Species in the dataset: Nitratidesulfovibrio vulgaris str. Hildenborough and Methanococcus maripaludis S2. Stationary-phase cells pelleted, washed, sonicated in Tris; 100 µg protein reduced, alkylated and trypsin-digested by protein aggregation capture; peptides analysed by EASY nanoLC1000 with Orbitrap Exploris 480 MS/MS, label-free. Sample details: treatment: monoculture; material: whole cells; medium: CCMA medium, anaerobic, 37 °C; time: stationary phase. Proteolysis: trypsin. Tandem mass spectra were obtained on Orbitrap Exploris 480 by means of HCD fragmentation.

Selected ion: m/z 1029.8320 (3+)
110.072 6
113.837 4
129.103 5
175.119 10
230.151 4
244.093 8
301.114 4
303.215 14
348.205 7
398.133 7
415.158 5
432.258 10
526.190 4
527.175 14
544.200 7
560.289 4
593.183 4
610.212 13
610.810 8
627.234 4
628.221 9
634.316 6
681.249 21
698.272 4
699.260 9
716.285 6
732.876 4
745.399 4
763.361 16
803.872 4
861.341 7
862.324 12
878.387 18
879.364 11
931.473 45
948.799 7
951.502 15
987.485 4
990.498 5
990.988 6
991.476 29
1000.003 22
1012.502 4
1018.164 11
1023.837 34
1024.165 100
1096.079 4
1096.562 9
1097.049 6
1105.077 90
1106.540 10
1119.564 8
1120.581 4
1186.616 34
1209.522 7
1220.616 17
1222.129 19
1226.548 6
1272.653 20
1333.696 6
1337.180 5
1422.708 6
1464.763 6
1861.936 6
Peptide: QDGNETAYPIHPSNVMITKLDESDEKR
Chance of being right: 99%
Bond coverage: 20 of 26
Protein match: Large ribosomal subunit protein uL24 (rpl24, Q6LXE2)
Species: Methanococcus maripaludis
Measured neutral mass: 3086.474 Da
Order taken from the database: Q1-D2, P9-I10, P12-V15, S23-D24
Fragment matches: 110.072: immonium H; 175.119: y1; 230.151: int. TK; 244.093: b2; 301.114: b3; 303.215: y2; 348.205: int. PIH; 398.133: b4-NH3; 415.158: b4; 432.258: y3; 526.190: b5-H2O; 527.175: b5-NH3; 544.200: b5; 560.289: y9++; 610.810: y10++; 627.234: b6-H2O; 628.221: b6-NH3; 634.316: y5; 698.272: b7-H2O; 699.260: b7-NH3; 716.285: b7; 732.876: y12++; 763.361: y6; 803.872: b15-NH3++; 861.341: b8-H2O; 862.324: b8-NH3; 878.387: y7; 879.364: b8; 931.473: y16++; 948.799: y25+++; 990.988: y17-H2O++; 991.476: y8; 1000.003: y17++; 1023.837: parent-H2O+++; 1024.165: parent-NH3+++; 1096.079: y19-H2O++; 1096.562: b20-H2O++; 1097.049: b20-NH3++; 1105.077: y19++; 1119.564: y9; 1186.616: y20++; 1209.522: b11-NH3; 1220.616: y10; 1222.129: y21++; 1226.548: b11; 1272.653: y22++; 1333.696: y11; 1337.180: y23++; 1422.708: y25++; 1464.763: y12; 1861.936: y16